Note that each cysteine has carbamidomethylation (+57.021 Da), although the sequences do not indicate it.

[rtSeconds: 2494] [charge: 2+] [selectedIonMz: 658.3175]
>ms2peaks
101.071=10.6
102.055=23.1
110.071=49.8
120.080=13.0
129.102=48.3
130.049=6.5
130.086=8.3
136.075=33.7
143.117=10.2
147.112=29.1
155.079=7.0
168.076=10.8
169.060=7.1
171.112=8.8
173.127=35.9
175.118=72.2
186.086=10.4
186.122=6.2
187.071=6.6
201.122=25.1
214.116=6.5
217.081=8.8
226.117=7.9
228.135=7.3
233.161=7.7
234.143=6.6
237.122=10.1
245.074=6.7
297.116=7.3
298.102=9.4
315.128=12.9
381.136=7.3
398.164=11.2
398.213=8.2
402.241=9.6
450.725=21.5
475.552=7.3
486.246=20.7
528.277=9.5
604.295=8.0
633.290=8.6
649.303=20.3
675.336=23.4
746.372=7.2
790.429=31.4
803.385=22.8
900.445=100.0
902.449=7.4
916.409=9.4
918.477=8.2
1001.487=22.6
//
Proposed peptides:
#1 QGETPGAASDLNR (confidence 99%)
Modifications: none
Calculated monoisotopic mass: 1314.6164 Da
Share of listed intensity explained: 49%
From protein: Laminin subunit alpha-1 (Lama1, P19137)
Residues: 2423-2435
Protein's organism: Mus musculus
Residues the ladder does not order: Q1-G2, S9-D10, L11-N12
Interpreted peaks: 101.07 is a1; 102.06 is imm(E); 155.08 is internal PG; 168.08 is b2-H2O; 169.06 is b2-NH3; 175.12 is y1; 186.09 is b2; 187.07 is internal GE; 226.12 is internal PGA; 297.12 is b3-H2O; 298.10 is b3-NH3; 315.13 is b3; 398.16 is b4-H2O; 402.24 is y3; 450.73 is y9++; 604.30 is y5; 649.30 is prec-H2O++; 675.34 is y6; 746.37 is y7; 803.39 is y8; 900.45 is y9; 1001.49 is y10

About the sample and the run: The sample originates from Mus musculus. Recorded for this sample: treatment: proximity labeling with Lamp1 bait. The protein sample was treated with trypsin for digestion. The instrument in this experiment was Q Exactive; ions were fragmented by HCD.